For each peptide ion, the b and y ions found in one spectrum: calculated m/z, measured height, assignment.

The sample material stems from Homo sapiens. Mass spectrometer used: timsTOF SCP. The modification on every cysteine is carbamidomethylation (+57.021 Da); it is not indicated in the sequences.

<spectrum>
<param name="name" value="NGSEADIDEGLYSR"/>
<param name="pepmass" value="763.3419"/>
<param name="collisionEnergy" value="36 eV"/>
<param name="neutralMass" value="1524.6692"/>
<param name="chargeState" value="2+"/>
<productMz>259.104 388.146 425.214 459.183 574.210 595.320 687.294 724.362 802.321 839.389 931.364 952.473 1067.500 1138.537 1351.565 1354.612</productMz>
<intensity>0.75 0.61 0.82 1.00 0.31 0.79 0.66 1.00 0.17 0.27 0.55 0.44 0.65 0.43 0.55 0.37</intensity>
<ion>"b3+" "b4+" "y3+" "b5+" "b6+" "y5+" "b7+" "y6+" "b8+" "y7+" "b9+" "y8+" "y9+" "y10+" "b13+" "y12+"</ion>
</spectrum>

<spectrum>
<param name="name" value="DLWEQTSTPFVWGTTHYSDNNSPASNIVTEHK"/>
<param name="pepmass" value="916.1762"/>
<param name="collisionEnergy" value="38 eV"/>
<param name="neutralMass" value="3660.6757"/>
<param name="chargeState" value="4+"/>
<productMz>413.214 415.198 514.262 544.240 548.293 613.330 672.299 705.852 726.414 773.346 927.489 961.426 998.527 1086.501 1095.579 1179.541</productMz>
<intensity>0.11 0.57 0.65 1.00 0.46 0.22 0.62 0.76 0.27 0.18 0.15 0.23 0.05 0.37 0.69 0.46</intensity>
<ion>"y3+" "b3+" "y4+" "b4+" "y10++" "y5+" "b5+" "y13++" "y6+" "b6+" "y8+" "b8+" "y9+" "y20++" "y10+" "y21++"</ion>
</spectrum>

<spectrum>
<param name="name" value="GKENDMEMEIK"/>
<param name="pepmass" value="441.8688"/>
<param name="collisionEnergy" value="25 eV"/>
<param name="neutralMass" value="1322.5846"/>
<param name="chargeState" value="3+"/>
<productMz>260.197 315.166 389.239 520.280 544.236 649.323 675.277 804.319 1064.402</productMz>
<intensity>0.24 0.44 0.50 1.00 0.40 0.51 0.39 0.35 0.21</intensity>
<ion>"y2+" "b3+" "y3+" "y4+" "b5+" "y5+" "b6+" "b7+" "b9+"</ion>
</spectrum>

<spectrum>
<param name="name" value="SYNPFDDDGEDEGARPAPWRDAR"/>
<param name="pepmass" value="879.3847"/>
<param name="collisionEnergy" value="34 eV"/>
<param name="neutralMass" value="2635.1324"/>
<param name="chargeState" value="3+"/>
<productMz>365.146 484.757 691.358 724.294 841.903 899.417 954.348 956.930 1136.504 1195.999</productMz>
<intensity>0.68 1.00 0.82 0.09 0.91 0.65 0.61 0.49 0.72 0.15</intensity>
<ion>"b3+" "y8++" "y12++" "b6+" "y15++" "y16++" "b8+" "y17++" "y20++" "b21++"</ion>
</spectrum>

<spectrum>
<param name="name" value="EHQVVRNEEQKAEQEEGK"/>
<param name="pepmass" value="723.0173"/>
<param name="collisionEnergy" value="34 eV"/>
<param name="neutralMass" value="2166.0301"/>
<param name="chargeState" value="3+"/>
<productMz>267.109 333.177 459.730 494.236 561.270 590.278 689.347 719.321 724.866 749.405 787.874 789.387 790.358 918.453 950.972 982.459 1249.592</productMz>
<intensity>0.77 0.64 0.69 0.44 0.81 0.73 0.29 0.46 0.81 0.30 0.49 1.00 0.16 0.39 0.88 0.68 0.38</intensity>
<ion>"b2+" "y3+" "y8++" "b4+" "b9++" "y5+" "b11++" "y6+" "b12++" "b6+" "y13++" "b13++" "y7+" "y8+" "y16++" "b16++" "b10+"</ion>
</spectrum>

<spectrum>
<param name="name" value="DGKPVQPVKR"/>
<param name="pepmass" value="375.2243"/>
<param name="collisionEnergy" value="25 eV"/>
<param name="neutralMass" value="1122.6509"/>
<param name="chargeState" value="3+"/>
<productMz>398.203 402.282 497.272 499.335 726.462</productMz>
<intensity>0.76 0.60 0.72 0.78 1.00</intensity>
<ion>"b4+" "y3+" "b5+" "y4+" "y6+"</ion>
</spectrum>

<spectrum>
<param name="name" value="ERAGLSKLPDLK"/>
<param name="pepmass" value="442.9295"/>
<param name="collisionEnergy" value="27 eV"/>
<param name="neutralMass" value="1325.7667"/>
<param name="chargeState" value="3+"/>
<productMz>260.197 286.151 357.188 357.231 375.224 400.747 414.210 428.256 457.289 472.277 476.782 527.294 534.296 585.361 590.838 614.326 713.456 742.421 800.488 855.505 1067.584</productMz>
<intensity>0.46 0.16 0.13 0.24 0.45 0.33 0.27 0.49 0.14 0.91 0.27 0.28 0.37 0.43 0.28 1.00 0.02 0.56 0.22 0.45 0.17</intensity>
<ion>"y2+" "b2+" "b3+" "y6++" "y3+" "y7++" "b4+" "b8++" "y8++" "y4+" "b9++" "b5+" "b10++" "y5+" "b11++" "b6+" "y6+" "b7+" "y7+" "b8+" "b10+"</ion>
</spectrum>

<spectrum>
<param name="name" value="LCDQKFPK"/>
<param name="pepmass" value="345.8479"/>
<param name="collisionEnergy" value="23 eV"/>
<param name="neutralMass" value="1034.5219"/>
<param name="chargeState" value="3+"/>
<productMz>244.166 274.122 381.711 391.234 461.726 519.329 647.388 792.371</productMz>
<intensity>0.40 0.46 1.00 0.33 0.81 0.40 0.19 0.46</intensity>
<ion>"y2+" "b2+" "y6++" "y3+" "y7++" "y4+" "y5+" "b6+"</ion>
</spectrum>

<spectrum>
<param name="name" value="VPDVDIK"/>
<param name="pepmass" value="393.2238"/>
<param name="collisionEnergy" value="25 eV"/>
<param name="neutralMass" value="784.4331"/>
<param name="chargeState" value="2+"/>
<productMz>260.197 312.155 375.224 474.292 589.319 686.372</productMz>
<intensity>0.44 0.45 0.25 0.81 0.39 1.00</intensity>
<ion>"y2+" "b3+" "y3+" "y4+" "y5+" "y6+"</ion>
</spectrum>

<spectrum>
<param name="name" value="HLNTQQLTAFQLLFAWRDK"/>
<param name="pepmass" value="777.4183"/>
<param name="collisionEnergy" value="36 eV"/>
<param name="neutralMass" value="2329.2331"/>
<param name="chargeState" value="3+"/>
<productMz>577.801 697.883 722.358 822.426 935.510 1007.527 1048.594 1092.571 1097.094 1323.721</productMz>
<intensity>0.86 0.78 1.00 0.47 0.48 0.74 0.18 0.55 0.56 0.09</intensity>
<ion>"b10++" "y11++" "b6+" "y6+" "y7+" "b9+" "y8+" "b18++" "y18++" "y10+"</ion>
</spectrum>

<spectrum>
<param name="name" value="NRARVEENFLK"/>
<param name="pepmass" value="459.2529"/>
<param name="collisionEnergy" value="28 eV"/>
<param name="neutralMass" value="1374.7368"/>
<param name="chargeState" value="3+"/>
<productMz>260.197 271.151 363.704 390.200 407.265 428.225 485.247 553.304 558.781 615.323 650.351 969.486</productMz>
<intensity>0.17 0.22 0.23 0.19 0.20 0.49 1.00 0.06 0.56 0.34 0.02 0.11</intensity>
<ion>"y2+" "b2+" "b6++" "y6++" "y3+" "b7++" "b8++" "y9++" "b9++" "b10++" "y5+" "b8+"</ion>
</spectrum>

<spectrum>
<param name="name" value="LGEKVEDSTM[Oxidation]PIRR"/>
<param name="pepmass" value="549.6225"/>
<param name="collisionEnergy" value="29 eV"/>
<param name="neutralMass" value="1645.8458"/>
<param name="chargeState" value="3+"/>
<productMz>300.155 428.250 438.740 496.253 527.319 541.357 560.774 610.309 674.356 736.874 738.877 767.388 771.388 858.420</productMz>
<intensity>0.61 0.39 0.89 1.00 0.53 0.58 0.91 0.57 0.50 0.68 0.66 0.27 0.55 0.64</intensity>
<ion>"b3+" "b4+" "y7++" "y8++" "b5+" "y4+" "y9++" "y10++" "y11++" "b13++" "y12++" "y13++" "b7+" "b8+"</ion>
</spectrum>

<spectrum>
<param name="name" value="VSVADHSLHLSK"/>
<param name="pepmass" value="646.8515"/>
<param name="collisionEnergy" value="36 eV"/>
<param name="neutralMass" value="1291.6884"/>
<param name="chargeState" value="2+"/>
<productMz>234.145 347.229 357.213 472.240 484.288 597.372 684.404 696.331 809.415 821.463 936.490 946.474 1007.527 1059.558 1106.595 1193.627</productMz>
<intensity>0.58 0.64 1.00 0.27 0.66 0.21 0.48 0.49 0.70 0.76 0.61 0.70 0.43 0.30 0.46 0.55</intensity>
<ion>"y2+" "y3+" "b4+" "b5+" "y4+" "y5+" "y6+" "b7+" "b8+" "y7+" "y8+" "b9+" "y9+" "b10+" "y10+" "y11+"</ion>
</spectrum>